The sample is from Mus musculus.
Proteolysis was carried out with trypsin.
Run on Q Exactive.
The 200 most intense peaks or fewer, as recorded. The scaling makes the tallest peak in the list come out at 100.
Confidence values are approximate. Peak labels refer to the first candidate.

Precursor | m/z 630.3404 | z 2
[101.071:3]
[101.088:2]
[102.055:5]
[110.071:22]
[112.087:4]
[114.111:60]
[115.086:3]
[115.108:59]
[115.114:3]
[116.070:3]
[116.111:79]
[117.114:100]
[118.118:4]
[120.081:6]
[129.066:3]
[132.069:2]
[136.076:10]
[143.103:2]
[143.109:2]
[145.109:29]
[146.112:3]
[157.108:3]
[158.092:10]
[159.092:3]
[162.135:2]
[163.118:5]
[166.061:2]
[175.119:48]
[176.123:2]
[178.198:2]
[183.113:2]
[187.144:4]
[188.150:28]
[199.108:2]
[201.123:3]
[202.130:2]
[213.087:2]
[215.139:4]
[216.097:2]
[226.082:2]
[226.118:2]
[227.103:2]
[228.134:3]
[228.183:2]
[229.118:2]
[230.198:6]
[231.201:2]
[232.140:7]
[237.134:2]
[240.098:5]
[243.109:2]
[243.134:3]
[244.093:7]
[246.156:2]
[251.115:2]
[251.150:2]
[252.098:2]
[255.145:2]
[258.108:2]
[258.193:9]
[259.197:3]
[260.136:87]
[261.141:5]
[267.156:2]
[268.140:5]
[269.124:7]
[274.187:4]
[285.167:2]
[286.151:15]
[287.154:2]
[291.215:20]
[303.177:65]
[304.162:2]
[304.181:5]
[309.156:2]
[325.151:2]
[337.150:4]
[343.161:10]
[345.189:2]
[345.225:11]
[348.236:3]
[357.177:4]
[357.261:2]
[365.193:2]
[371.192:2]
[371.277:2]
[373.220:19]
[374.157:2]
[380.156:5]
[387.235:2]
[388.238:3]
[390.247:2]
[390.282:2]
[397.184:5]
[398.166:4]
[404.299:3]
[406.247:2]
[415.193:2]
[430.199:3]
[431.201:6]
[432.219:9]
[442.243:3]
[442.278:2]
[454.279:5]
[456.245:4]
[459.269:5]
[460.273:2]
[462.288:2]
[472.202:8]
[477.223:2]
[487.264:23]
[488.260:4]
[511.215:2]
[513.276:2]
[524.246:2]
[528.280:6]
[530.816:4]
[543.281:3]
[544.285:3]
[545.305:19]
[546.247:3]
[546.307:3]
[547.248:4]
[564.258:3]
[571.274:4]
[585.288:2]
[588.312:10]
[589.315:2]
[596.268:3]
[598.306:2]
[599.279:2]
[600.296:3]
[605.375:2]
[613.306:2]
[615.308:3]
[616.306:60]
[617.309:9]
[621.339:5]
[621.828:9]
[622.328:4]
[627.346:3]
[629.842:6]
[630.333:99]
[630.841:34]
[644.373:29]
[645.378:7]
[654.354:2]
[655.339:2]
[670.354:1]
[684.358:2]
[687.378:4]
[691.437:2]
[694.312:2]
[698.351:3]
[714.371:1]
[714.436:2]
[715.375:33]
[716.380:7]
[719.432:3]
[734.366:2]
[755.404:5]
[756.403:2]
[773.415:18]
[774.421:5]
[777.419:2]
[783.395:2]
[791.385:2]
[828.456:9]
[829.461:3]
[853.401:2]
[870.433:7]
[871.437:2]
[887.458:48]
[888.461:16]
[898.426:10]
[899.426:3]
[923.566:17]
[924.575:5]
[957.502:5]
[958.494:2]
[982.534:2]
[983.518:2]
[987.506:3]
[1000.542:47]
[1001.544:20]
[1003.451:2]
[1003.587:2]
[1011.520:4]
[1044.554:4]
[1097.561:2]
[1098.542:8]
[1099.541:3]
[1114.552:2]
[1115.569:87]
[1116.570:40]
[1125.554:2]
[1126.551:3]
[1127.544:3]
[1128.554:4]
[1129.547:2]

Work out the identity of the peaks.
[(175.119, "y1 +R"), (303.177, "y2 +Q"), (432.219, "y3 +E"), (545.305, "y4 +L"), (644.373, "y5 +V"), (773.415, "y6 +E"), (887.458, "y7 +N"), (1000.542, "y8 +I"), (260.136, "b1 +(itraq4)-D"), (373.220, "b2 +I"), (487.264, "b3 +N"), (616.306, "b4 +E"), (715.375, "b5 +V"), (828.456, "b6 +L"), (957.502, "b7 +E"), (157.108, "y1-H2O"), (158.092, "y1-NH3"), (285.167, "y2-H2O"), (286.151, "y2-NH3"), (415.193, "y3-NH3"), (528.280, "y4-NH3"), (627.346, "y5-NH3"), (755.404, "y6-H2O"), (870.433, "y7-NH3"), (982.534, "y8-H2O"), (983.518, "y8-NH3"), (599.279, "b4-NH3"), (698.351, "b5-NH3"), (232.140, "a1"), (345.225, "a2"), (459.269, "a3"), (588.312, "a4"), (687.378, "a5"), (621.339, "precursor-H2O^2"), (621.828, "precursor-NH3^2"), (201.123, "int. EV-CO"), (215.139, "int. LE-CO"), (216.097, "int. NE-CO"), (226.082, "int. NE-H2O"), (228.134, "int. IN"), (229.118, "int. EV"), (240.098, "int. EQ-H2O"), (243.134, "int. LE"), (244.093, "int. NE"), (258.108, "int. EQ"), (325.151, "int. NEV-H2O"), (343.161, "int. NEV"), (357.177, "int. INE"), (371.192, "int. LEQ"), (456.245, "int. INEV"), (101.071, "imm. Q"), (102.055, "imm. E"), (112.087, "imm. R-NH3"), (145.109, "intact tag"), (114.111, "tag reporter"), (115.108, "tag reporter"), (115.114, "tag reporter"), (116.111, "tag reporter"), (117.114, "tag reporter"), (118.118, "tag reporter M+1"), (146.112, "intact tag M+1"), (176.123, "y1 M+1"), (261.141, "b1 M+1"), (287.154, "y2-NH3 M+1"), (304.181, "y2 M+1"), (460.273, "a3 M+1"), (546.307, "y4 M+1"), (589.315, "a4 M+1"), (617.309, "b4 M+1"), (622.328, "precursor-NH3^2 M+1"), (645.378, "y5 M+1"), (716.380, "b5 M+1"), (756.403, "y6-H2O M+1"), (774.421, "y6 M+1"), (829.461, "b6 M+1"), (871.437, "y7-NH3 M+1"), (888.461, "y7 M+1"), (1001.544, "y8 M+1")]

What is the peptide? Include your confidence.
(itraq4)-DINEVLEQR
Assignment confidence: very high
Next best: -

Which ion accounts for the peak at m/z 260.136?
What appears at m/z 260.136 is b1, namely the first residue (D), charge 1+.